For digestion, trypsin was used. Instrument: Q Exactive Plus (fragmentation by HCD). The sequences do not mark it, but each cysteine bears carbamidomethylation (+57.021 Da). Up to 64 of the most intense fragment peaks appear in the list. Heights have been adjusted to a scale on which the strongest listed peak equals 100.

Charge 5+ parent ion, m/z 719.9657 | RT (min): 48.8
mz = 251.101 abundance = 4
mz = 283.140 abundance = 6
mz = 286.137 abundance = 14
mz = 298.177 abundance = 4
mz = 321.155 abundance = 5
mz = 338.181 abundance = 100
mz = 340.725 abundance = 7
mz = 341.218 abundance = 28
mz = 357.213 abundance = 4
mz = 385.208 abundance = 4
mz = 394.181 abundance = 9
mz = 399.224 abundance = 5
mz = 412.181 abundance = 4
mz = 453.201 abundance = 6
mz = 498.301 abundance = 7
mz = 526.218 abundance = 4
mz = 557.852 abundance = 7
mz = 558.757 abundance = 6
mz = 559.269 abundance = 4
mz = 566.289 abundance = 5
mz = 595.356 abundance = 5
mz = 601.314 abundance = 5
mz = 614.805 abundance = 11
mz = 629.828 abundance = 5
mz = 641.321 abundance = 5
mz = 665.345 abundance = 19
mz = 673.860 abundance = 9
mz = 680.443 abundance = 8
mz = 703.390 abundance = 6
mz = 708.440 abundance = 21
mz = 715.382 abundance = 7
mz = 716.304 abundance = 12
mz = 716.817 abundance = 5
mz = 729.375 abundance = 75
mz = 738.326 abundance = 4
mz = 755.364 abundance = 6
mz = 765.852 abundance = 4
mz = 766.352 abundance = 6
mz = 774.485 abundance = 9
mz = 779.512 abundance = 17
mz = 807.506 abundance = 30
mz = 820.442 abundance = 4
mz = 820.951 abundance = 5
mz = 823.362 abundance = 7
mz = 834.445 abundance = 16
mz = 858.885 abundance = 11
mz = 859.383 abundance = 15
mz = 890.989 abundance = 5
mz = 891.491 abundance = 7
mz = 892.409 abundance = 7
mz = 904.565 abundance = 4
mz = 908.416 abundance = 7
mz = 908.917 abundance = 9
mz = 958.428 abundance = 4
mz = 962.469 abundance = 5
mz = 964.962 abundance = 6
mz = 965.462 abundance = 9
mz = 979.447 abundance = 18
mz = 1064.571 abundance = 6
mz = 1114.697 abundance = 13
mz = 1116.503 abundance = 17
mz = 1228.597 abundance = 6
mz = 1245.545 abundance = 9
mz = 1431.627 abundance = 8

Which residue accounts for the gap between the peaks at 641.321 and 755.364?
The gap is 114.043, which matches asparagine (N), residue mass 114.043.

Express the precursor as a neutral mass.
That works out to 3594.792 Da: (m/z − 1.00728) × 5.

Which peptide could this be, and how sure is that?
KTPNAENPLVHGAQPLLVADVWEHSYYIDYR
ID confidence: 0.99
Other candidates: none in contention

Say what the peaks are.
251.10: SY internal; 283.14: PNA internal; 286.14: VAD internal; 321.16: y2-NH3; 338.18: y2; 385.21: VADV internal; 394.18: HGAQ internal; 399.22: LVAD internal; 412.18: PNAE internal; 453.20: y3; 558.76: y8²⁺; 566.29: y4; 601.31: b11²⁺; 629.83: b12²⁺; 641.32: b6; 665.35: b13²⁺; 729.38: b14²⁺; 755.36: b7; 765.85: y11²⁺; 766.35: y11²⁺+i; 823.36: y12²⁺; 834.45: b16²⁺; 858.89: y13²⁺; 859.38: y13²⁺+i; 890.99: b17²⁺; 891.49: b17²⁺+i; 892.41: y6; 908.42: y14²⁺; 908.92: y14²⁺+i; 964.96: y15²⁺; 965.46: y15²⁺+i; 979.45: y7; 1064.57: b10; 1116.50: y8; 1245.55: y9; 1431.63: y10

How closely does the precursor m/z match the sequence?
The theoretical m/z is 719.9652, which gives an error of +0.7 ppm.

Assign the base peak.
That's y2 at m/z 338.181, in other words the last 2 residues (YR), charge 1+.

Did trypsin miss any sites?
Missed sites: 1, after K1.